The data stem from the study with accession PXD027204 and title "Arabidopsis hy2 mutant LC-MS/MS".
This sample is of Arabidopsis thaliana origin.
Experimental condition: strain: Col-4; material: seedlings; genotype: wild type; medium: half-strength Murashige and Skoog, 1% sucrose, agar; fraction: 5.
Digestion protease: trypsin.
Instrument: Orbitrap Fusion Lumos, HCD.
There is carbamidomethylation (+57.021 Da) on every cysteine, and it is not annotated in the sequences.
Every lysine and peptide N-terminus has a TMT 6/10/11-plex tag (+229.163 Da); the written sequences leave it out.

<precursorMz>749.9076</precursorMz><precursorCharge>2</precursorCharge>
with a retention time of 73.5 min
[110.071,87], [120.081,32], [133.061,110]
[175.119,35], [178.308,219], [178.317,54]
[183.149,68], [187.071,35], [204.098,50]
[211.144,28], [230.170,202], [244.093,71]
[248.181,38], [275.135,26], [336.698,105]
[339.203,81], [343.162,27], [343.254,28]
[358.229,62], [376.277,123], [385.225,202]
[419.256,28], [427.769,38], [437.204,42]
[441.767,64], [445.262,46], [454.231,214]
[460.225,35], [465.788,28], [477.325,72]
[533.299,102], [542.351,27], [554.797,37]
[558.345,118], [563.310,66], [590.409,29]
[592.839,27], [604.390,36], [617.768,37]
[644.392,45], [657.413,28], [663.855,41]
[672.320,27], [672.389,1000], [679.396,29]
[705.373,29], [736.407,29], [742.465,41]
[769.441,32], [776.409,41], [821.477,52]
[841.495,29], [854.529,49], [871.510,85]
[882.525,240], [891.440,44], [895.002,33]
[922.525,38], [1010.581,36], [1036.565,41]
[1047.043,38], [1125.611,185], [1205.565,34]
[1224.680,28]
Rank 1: QSLNPLQDVAAN (confidence 99%)
PTMs: only the fixed ones | Precursor mass error: +1.1 ppm | Matched intensity: 52% | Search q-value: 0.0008 | Precursor neutral mass: 1497.801 Da | Residues whose order the peaks leave open: none
Ion assignments: y1 (133.061); y2-17 (187.071); y2 (204.098); cleaved tag (230.170); y3 (275.135); internal PLQ (339.203); internal QDV (343.162); b1 (358.229); b2 (445.262); internal PLQD (454.231); b3 (558.345); a4 (644.392); b4 (672.389); b5 (769.441); a6 (854.529); b6 (882.525); b7 (1010.581); b8 (1125.611); b9 (1224.680)